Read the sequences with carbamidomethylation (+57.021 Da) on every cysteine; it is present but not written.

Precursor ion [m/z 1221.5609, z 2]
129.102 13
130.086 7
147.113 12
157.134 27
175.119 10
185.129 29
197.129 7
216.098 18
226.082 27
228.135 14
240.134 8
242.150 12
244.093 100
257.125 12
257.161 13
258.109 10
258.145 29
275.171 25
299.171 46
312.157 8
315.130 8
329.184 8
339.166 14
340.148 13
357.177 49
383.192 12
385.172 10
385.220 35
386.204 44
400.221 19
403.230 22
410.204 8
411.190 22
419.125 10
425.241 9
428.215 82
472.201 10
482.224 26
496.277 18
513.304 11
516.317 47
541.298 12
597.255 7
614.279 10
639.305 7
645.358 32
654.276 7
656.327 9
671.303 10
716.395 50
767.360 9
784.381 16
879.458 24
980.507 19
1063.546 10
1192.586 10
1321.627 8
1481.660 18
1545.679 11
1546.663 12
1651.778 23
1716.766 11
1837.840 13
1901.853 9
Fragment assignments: 147.11 y1 | 275.17 y2 | 403.23 y3 | 516.32 y4 | 645.36 y5 | 716.40 y6 | 879.46 y7 | 980.51 y8 | 185.13 b2 | 299.17 b3 | 428.22 b4 | 541.30 b5 | 656.33 b6 | 784.38 b8 | 129.10 y1-H2O | 130.09 y1-NH3 | 257.16 y2-H2O | 258.15 y2-NH3 | 385.22 y3-H2O | 386.20 y3-NH3 | 1063.55 y9-CH4SO | 1192.59 y10-CH4SO | 1321.63 y11-CH4SO | 1481.66 y12-CH4SO | 1837.84 y16-CH4SO | 410.20 b4-H2O | 411.19 b4-NH3 | 639.31 b6-NH3 | 767.36 b8-NH3 | 157.13 a2 | 400.22 a4 | 513.30 a5 | 216.10 internal NE-CO | 226.08 internal NE-H2O | 228.14 internal LN | 242.15 internal IQ | 244.09 internal NE | 257.13 internal QQ | 339.17 internal LNE-H2O | 357.18 internal LNE | 419.13 internal CEE | 472.20 internal NEID
Interpretation: ALNEIDAGICEEM[Oxidation]TYAEIQQK [99%]
Modified residues: oxidation on M13; Molecular formula: C102H164N26O39S2; Calculated monoisotopic mass: 2441.1090 Da; Error: -0.7 ppm; Residues whose order the peaks leave open: A1-L2, A7-G8, I9-M13

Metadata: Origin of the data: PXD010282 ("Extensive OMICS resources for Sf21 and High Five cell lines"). The study's record names Spodoptera frugiperda and Trichoplusia ni. Conditions of this sample: strain: Sf21; material: cells; extract: tryptic peptides, high pH reversed-phase prefractionated; method: MaxQuant Andromeda peak list, HCD FTMS. Proteins were subjected to digestion with trypsin. Fragment peaks have been charge-reduced to 1+ wherever their charge could be determined.